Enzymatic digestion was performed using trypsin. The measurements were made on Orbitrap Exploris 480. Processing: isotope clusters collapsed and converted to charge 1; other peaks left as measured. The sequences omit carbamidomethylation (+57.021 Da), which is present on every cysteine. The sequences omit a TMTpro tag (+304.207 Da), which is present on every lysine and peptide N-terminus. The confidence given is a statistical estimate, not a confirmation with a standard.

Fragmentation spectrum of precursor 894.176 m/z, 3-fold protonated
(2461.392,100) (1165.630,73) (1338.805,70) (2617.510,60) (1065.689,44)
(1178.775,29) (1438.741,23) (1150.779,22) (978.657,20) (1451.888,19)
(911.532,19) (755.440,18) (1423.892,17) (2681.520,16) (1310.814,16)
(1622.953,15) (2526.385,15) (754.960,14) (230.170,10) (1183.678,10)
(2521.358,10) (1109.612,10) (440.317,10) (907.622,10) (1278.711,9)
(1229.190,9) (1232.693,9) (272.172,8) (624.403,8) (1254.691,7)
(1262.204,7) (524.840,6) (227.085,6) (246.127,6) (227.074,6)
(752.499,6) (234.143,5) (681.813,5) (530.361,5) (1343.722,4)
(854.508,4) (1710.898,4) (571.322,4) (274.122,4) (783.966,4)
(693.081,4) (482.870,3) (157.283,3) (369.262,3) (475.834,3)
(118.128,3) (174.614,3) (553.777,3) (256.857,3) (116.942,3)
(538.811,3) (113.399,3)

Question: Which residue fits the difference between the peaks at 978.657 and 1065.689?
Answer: Observed difference: 87.032. Matching residue: serine (S). Residue mass: 87.032.

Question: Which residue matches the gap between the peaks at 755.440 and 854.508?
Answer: The spacing of 99.068 matches valine (V), whose residue mass is 99.068.

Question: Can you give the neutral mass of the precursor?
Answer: 2679.506 Da, the result of (m/z minus 1.00728) times 3.

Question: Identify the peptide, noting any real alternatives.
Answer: KGLASLCIGGGM[Oxidation]GVALAVERP, probability 99%

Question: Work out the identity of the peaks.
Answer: 272.17 -> y2, 571.32 -> y5, 755.44 -> y7, 854.51 -> y8, 911.53 -> y9, 369.26 -> b1 2+, 907.62 -> b3, 978.66 -> b4, 1065.69 -> b5, 1178.78 -> b6, 1338.81 -> b7, 1451.89 -> b8, 754.96 -> b9 2+, 1622.95 -> b11, 1165.63 -> y13-CH4SO, 1278.71 -> y14-CH4SO, 1438.74 -> y15-CH4SO, 524.84 -> b5-NH3 2+, 1150.78 -> a6, 1310.81 -> a7, 1423.89 -> a8

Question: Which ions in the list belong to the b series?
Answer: b1, b3, b4, b5, b6, b7, b8, b9 and b11.